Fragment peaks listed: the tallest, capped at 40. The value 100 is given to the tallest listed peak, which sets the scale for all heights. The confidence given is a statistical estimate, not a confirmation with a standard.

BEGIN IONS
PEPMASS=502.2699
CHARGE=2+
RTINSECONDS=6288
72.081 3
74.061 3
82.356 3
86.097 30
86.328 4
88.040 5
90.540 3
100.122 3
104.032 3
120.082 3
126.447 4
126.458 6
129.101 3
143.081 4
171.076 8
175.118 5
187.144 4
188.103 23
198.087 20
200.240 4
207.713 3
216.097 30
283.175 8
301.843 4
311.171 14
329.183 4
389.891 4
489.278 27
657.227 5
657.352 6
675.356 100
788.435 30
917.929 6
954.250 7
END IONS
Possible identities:
1. NTIWSQVR (prob. 0.99)
PTMs: none; Calculated mass: 1002.5247 Da; Error: +0.6 ppm; Share of listed intensity explained: 76%; Backbone bonds with an ion: 4 of 7; Order not fixed by the main ion series: N1-T2, S5-V7
Annotation:
y1: 175.118
y4: 489.278
y5: 675.356
y6: 788.435
b2: 216.097
b3: 329.183
y5-H2O: 657.352
b2-H2O: 198.087
b3-H2O: 311.171
a2: 188.103
imm V: 72.081
imm T: 74.061
imm L/I: 86.097

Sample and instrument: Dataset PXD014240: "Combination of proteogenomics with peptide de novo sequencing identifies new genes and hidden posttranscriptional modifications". This sample is of Sordaria macrospora origin. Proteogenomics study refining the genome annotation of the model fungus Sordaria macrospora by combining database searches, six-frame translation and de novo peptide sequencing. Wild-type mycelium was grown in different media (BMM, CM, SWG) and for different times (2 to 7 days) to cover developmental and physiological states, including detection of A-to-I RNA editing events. Conditions of this sample: strain: R19027 (wild type); genotype: wild type; genome: PRJNA391581; material: mycelium; time: 7 days; medium: BMM liquid medium; method: trypsin digestion, pH 8. Proteolytic enzyme: trypsin.